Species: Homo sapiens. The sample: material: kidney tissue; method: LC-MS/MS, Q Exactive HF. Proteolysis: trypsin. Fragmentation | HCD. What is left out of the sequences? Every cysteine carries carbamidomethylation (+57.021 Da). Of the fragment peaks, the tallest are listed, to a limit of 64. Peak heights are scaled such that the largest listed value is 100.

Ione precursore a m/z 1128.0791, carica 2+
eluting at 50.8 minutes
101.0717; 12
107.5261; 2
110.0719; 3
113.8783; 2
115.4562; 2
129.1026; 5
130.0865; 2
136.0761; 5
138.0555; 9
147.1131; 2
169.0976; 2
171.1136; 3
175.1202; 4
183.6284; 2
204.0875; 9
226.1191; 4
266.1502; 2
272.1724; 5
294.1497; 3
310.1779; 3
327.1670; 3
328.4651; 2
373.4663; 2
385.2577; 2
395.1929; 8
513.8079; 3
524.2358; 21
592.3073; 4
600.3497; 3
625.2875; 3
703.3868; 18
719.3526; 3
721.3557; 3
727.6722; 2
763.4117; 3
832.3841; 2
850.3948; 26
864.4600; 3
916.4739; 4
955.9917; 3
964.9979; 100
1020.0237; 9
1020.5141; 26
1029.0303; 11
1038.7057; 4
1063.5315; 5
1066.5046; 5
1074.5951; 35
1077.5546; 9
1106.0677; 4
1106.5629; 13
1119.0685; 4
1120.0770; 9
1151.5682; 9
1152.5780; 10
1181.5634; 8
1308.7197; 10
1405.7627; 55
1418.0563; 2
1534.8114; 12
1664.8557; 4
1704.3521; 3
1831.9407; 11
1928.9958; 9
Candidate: TPQPPAEEPPHPLTYSQLPR (prob. 99%)
Modifications: none | Calculated mass: 2254.1382 Da | Intensity explained: 78% | Source protein: Caskin-2 (CASKIN2, Q8WXE0) | Measured neutral mass: 2254.144 Da | Order not shown by the fragments: P5-A6, P10-H11, P12-L13, S16-Q17
Marked peaks: 101.0717 (immonium Q); 110.0719 (immonium H); 136.0761 (immonium Y); 169.0976 (int. PA); 171.1136 (a2); 175.1202 (y1); 226.1191 (int. PQ); 266.1502 (int. PPA); 272.1724 (y2); 327.1670 (b3); 385.2577 (y3); 395.1929 (int. PPAE); 524.2358 (int. PPAEE); 592.3073 (b6); 600.3497 (y5); 703.3868 (y12(2+)); 721.3557 (b7); 763.4117 (y6); 832.3841 (b8-H2O); 850.3948 (b8); 864.4600 (y7); 916.4739 (y16(2+)); 955.9917 (y17-H2O(2+)); 964.9979 (y17(2+)); 1020.0237 (y18-H2O(2+)); 1020.5141 (y18-NH3(2+)); 1029.0303 (y18(2+)); 1074.5951 (y9); 1077.5546 (y19(2+)); 1119.0685 (precursor-H2O(2+)); 1181.5634 (b11); 1308.7197 (y11); 1405.7627 (y12); 1534.8114 (y13); 1831.9407 (y16); 1928.9958 (y17)